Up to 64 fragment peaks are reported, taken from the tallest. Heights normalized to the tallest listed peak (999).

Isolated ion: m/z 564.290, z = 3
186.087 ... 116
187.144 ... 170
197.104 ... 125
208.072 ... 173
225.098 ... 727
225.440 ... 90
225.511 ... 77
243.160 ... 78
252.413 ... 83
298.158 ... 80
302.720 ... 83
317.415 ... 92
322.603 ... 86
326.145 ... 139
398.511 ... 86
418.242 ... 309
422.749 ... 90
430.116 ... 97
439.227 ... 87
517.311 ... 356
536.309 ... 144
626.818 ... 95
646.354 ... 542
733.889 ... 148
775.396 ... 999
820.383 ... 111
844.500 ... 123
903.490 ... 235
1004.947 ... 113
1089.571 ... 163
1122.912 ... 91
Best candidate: SHTIYWKEEVAATR (confidence 99%)
Chemical formula: C76H115N21O23; Calculated monoisotopic mass: 1689.8475 Da; Intensity explained: 66%; Organism: Saccharomyces cerevisiae; Residues whose order the peaks leave open: S1-H2, A11-R14
Labelled peaks:
| m/z | ion |
|---|---|
| 418.242 | y4 |
| 517.311 | y5 |
| 646.354 | y6 |
| 775.396 | y7 |
| 903.490 | y8 |
| 1089.571 | y9 |
| 626.818 | y10++ |
| 733.889 | y12++ |
| 225.098 | b2 |
| 326.145 | b3 |
| 439.227 | b4 |
| 197.104 | a2 |

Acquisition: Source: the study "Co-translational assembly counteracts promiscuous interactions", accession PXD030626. Organism(s): Saccharomyces cerevisiae. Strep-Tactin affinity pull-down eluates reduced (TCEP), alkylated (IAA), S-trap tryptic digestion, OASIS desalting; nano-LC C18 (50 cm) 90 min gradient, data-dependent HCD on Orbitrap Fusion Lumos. Recorded for this sample: material: affinity pull-down eluate. The digesting enzyme was trypsin. The instrument was Orbitrap Fusion Lumos. Charge deconvolution was applied to those fragments whose charge was readable.